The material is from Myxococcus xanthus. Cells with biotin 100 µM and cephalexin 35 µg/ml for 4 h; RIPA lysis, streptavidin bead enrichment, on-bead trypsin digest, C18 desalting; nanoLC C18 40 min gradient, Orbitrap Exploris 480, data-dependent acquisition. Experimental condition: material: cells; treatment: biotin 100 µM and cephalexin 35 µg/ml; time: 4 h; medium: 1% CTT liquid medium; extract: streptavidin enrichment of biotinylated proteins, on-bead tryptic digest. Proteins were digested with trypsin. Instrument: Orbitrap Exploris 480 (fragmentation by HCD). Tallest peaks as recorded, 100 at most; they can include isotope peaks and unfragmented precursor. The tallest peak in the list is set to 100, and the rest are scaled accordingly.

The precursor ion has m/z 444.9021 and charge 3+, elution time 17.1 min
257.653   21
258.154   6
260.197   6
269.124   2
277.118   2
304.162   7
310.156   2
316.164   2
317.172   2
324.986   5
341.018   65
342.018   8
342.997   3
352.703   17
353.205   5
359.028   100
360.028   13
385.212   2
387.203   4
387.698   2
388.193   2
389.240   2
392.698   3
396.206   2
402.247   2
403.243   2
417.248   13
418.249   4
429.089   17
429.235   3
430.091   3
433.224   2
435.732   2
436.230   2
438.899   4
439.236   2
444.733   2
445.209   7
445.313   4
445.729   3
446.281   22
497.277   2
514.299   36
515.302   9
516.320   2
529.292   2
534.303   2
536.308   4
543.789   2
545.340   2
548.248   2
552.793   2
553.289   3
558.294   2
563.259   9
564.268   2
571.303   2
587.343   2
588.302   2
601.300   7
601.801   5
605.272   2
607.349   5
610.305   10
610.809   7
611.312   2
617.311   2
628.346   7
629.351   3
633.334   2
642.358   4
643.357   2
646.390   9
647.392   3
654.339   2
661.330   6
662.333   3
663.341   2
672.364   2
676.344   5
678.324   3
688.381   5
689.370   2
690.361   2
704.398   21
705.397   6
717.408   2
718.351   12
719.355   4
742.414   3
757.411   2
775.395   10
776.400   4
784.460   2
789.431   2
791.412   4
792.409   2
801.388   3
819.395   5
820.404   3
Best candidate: IDRFEGTPLER
Estimated probability: 99%
Could also be: nothing close
Mods: none; Theoretical neutral mass: 1331.6834 Da; Backbone bonds with an ion: 8 of 10; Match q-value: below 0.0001; Species: Myxococcus xanthus; Precursor neutral mass: 1331.684 Da; Residues the ladder does not order: F4-E5, E10-R11
Assigned peaks: 257.653 -> y4²⁺ | 258.154 -> y4²⁺ isotope | 304.162 -> y2 | 385.212 -> b3 | 392.698 -> y7-NH3²⁺ | 417.248 -> y3 | 418.249 -> y3 isotope | 438.899 -> prec-H2O³⁺ | 439.236 -> prec-H2O³⁺ isotope | 497.277 -> y4-NH3 | 514.299 -> y4 | 515.302 -> y4 isotope | 543.789 -> y9-H2O²⁺ | 548.248 -> int(DRFE) | 552.793 -> y9²⁺ | 601.300 -> y10-H2O²⁺ | 601.801 -> y10-H2O²⁺ isotope | 610.305 -> y10²⁺ | 610.809 -> y10²⁺ isotope | 611.312 -> y10²⁺ 2nd isotope | 633.334 -> a5 | 661.330 -> b5 | 662.333 -> b5 isotope | 663.341 -> b5 2nd isotope | 672.364 -> y6 | 690.361 -> a6 | 718.351 -> b6 | 719.355 -> b6 isotope | 801.388 -> b7-H2O | 819.395 -> b7 | 820.404 -> b7 isotope